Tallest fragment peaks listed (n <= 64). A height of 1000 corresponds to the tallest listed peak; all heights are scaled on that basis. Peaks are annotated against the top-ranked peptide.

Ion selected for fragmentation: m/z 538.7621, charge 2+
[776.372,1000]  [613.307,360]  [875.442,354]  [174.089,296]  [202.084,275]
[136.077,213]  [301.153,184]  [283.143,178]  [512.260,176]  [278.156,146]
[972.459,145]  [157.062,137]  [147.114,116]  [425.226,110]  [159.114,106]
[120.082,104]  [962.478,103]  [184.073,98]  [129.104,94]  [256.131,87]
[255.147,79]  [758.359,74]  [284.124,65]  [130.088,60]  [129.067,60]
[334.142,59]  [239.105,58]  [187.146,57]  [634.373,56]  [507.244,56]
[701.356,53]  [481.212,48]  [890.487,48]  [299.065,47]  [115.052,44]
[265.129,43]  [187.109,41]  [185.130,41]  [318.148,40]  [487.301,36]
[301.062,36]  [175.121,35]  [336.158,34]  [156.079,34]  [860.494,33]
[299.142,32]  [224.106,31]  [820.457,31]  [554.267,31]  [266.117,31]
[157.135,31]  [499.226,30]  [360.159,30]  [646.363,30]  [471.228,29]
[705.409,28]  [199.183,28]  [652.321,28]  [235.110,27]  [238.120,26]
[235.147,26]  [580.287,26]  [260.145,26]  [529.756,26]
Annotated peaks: y1 +K 147.114 | y2 +M 278.156 | y3 +F 425.226 | y4 +S 512.260 | y5 +T 613.307 | y6 +Y 776.372 | y7 +V 875.442 | y8 +S 962.478 | b2 +NS 202.084 | b3 +V 301.153 | y1-H2O 129.104 | y1-NH3 130.088 | y2-H2O 260.145 | y6-H2O 758.359 | b2-H2O 184.073 | b3-H2O 283.143 | b3-NH3 284.124 | a2 174.089 | parent-H2O++ 529.756 | SV-CO internal 159.114 | SV internal 187.109 | SF internal 235.110 | TSF-H2O internal 318.148 | TSF internal 336.158 | YTSF internal 499.226 | immonium F 120.082 | immonium Y 136.077
Assignment: NSVYTSFMK - 99%
Calculated monoisotopic mass: 1075.5008 Da | Mass error: +8.2 ppm | Cleavages seen: 8 of 8 | Precursor neutral mass: 1075.510 Da | Stretches of unproven order: none

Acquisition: In terms of species, the sample is from Homo sapiens. Fragmentation type: HCD.